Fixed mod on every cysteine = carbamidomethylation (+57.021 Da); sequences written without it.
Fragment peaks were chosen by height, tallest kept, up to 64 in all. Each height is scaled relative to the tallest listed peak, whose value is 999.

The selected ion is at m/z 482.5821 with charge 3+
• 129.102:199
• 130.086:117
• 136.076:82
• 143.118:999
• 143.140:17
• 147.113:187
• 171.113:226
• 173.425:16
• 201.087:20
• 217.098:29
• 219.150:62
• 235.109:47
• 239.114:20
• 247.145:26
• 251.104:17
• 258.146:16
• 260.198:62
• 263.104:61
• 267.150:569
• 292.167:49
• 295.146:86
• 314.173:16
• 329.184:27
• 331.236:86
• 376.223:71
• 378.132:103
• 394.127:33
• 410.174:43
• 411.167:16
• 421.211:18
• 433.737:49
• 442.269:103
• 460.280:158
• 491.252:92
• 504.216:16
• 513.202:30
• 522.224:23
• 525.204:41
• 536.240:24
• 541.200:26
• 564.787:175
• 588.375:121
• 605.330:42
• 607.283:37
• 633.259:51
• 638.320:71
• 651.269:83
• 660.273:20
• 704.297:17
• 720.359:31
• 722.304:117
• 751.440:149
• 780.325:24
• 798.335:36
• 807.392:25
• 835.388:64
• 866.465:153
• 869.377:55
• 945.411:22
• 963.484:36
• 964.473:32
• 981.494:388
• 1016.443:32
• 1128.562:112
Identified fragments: 147.113: y(1) +K, 260.198: y(2) +L, 331.236: y(3) +A, 460.280: y(4) +E, 588.375: y(5) +K, 751.440: y(6) +Y, 376.223: y(6)²⁺, 866.465: y(7) +D, 433.737: y(7)²⁺, 981.494: y(8) +D, 491.252: y(8)²⁺, 1128.562: y(9) +F, 564.787: y(9)²⁺, 638.320: y(10)²⁺ +F, 171.113: b(2) +AV, 129.102: y(1)-H2O, 130.086: y(1)-NH3, 442.269: y(4)-H2O, 963.484: y(8)-H2O, 964.473: y(8)-NH3, 143.118: a(2), 201.087: internal EA, 219.150: internal VF-CO, 235.109: internal FD-CO, 247.145: internal VF, 258.146: internal KE, 263.104: internal FD, 267.150: internal FF-CO, 292.167: internal YK, 295.146: internal FF, 314.173: internal EAL, 329.184: internal KEA, 378.132: internal FDD, 394.127: internal DDY, 410.174: internal FFD, 421.211: internal YKE, 522.224: internal DDYK, 525.204: internal FFDD, 536.240: internal DYKE, 136.076: immonium Y
Sequence: AVFFDDYKEALK [99%]
PTMs: none; Monoisotopic mass: 1444.7238 Da; Mass error: +0.4 ppm; Explained intensity: 85%; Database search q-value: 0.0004; Taxon: Fusobacterium nucleatum; Neutral mass: 1444.724 Da; Order not shown by the fragments: A1-V2

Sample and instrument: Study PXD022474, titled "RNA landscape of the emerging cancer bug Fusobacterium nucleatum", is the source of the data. Taxonomy: Fusobacterium nucleatum subsp. nucleatum ATCC 23726. The study maps the RNA landscape of Fusobacterium nucleatum and tests the regulatory sRNA FoxI by proteomics. Total protein or outer membrane fractions were analysed from bacteria carrying an empty vector, a FoxI overexpression plasmid, or a plasmid expressing the mutant FoxI-3C, with a gel region of interest analysed. The proteins underwent trypsin digestion. Mass spectrometer: Orbitrap Fusion. Fragmentation method: HCD.